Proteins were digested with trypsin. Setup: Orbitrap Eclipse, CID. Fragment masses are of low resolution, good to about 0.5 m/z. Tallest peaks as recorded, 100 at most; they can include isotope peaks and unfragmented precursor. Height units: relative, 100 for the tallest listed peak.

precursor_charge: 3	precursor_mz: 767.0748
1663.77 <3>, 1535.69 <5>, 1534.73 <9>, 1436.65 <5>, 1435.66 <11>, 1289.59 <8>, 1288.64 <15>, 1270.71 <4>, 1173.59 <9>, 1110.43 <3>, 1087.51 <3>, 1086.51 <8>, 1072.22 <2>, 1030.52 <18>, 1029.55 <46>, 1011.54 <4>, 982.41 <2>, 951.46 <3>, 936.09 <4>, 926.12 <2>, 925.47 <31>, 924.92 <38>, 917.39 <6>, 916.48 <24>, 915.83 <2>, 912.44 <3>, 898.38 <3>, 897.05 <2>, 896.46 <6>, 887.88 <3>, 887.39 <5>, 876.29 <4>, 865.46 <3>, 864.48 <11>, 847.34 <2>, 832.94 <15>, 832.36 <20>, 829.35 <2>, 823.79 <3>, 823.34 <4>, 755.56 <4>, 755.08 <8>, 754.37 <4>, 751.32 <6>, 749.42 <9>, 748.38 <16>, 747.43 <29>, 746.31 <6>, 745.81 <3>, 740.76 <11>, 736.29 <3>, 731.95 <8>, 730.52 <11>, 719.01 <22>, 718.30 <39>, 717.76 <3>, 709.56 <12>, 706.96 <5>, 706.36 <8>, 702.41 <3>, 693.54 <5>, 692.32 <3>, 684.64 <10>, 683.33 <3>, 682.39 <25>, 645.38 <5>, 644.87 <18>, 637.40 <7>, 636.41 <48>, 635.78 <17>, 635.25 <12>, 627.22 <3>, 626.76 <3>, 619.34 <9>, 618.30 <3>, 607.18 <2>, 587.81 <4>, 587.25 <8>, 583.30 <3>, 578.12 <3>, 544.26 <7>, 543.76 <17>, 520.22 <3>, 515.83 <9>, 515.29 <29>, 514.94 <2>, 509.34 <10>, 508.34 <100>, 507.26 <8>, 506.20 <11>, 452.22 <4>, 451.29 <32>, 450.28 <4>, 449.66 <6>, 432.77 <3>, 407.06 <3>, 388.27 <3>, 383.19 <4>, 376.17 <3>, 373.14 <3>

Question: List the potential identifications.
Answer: [TMTpro]-DYVSFIGSDFVEQGK[TMTpro]
Confidence in the match: 99%

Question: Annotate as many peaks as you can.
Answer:
ion	m/z
y(2)	508.34
y(3)	636.41
b(6)	1029.55
b(10)(2+)	718.30
b(14)(2+)	924.92
y(1)	451.29
y(4)-H2O	747.43
b(6)(2+)	515.29
b(3)	682.39
b(5)	916.48
b(12)(2+)	832.36
b(6) 13C	1030.52
b(9)(2+)	644.87
y(9)(2+) or b(9)-H2O(2+)	635.78
b(7)(2+)	543.76
b(9)	1288.64
b(10)-H2O(2+)	709.56
y(5)	864.48
b(10)	1435.66
y(2) 13C	509.34
y(3)-NH3	619.34
b(11)	1534.73
b(8)	1173.59
b(8)(2+)	587.25
b(7)	1086.51
b(9) 13C	1289.59
y(3) 13C	637.40
b(5) 13C	917.39
b(13)(2+)	896.46
b(11) 13C	1535.69
b(10) 13C	1436.65
y(1) 13C	452.22
y(4)(2+)	383.19
y(9)	1270.71
y(10)(2+)	692.32
b(2)	583.30
b(12)	1663.77
y(5) 13C	865.46
y(5)(2+)	432.77
b(7) 13C	1087.51

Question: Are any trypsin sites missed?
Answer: Zero.

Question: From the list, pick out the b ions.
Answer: b2, b3, b5, b6, b7, b8, b9, b10, b11, b12, b13 and b14.

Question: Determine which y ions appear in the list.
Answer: y1, y2, y3, y4, y5, y9 and y10.